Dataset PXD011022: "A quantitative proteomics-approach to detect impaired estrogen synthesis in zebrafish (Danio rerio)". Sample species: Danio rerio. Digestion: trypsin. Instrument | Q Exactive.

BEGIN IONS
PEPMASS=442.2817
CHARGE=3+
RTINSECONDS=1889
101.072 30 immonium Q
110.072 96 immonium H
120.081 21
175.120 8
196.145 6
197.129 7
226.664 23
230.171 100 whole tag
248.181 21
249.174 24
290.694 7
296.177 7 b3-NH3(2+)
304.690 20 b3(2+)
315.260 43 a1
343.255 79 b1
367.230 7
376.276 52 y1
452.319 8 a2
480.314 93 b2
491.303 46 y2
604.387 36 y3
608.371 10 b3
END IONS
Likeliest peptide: [+229.1629]-LHQLLDK[+229.1629]
Match probability: 99%
Not ruled out: none in contention
Calculated monoisotopic mass: 1323.8280 Da; Mass error: -3.6 ppm; Intensity explained: 83%; Bond coverage: 6 of 6; From protein: Regulator of microtubule dynamics protein 1 (rmdn1, A7MBU4); Residues: 87-93; Order taken from the database: none